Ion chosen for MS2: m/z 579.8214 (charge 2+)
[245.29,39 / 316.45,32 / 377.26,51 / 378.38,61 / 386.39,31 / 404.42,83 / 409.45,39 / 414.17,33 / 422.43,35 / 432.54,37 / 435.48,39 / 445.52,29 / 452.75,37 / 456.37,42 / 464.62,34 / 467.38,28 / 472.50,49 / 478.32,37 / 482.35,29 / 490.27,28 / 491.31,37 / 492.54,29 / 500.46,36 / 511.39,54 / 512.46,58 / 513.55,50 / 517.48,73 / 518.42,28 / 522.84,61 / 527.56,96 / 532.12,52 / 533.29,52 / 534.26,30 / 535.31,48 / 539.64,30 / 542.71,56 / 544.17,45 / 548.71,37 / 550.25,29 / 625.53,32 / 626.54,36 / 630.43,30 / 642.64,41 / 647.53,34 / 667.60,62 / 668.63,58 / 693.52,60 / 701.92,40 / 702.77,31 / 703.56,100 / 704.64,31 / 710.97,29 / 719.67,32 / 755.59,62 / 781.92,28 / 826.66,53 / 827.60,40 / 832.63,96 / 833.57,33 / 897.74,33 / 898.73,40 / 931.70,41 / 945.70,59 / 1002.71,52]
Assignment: (+57.02)-RLEWIAASR
Conf.: 55%
Alternatives: RLE(+57.02)WIAASR, 15%
Precursor neutral mass: 1157.628 Da
Peak identities (first sequence):
703.56,y6
832.63,y7
404.42,y4
517.48,y5
755.59,b5
945.70,y8
826.66,b6
456.37,b3
897.74,b7
833.57,y7 isotope
704.64,y6 isotope
518.42,y5 isotope

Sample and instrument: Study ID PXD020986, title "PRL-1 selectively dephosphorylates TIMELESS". Biological source: Drosophila melanogaster. The sample: strain: S2; material: cells, immunoprecipitated gel band. Digestion enzyme: trypsin. Instrument used: LTQ Orbitrap Elite. Fragmentation used: CID. Fragments were measured at unit resolution, so match them within 0.5 m/z.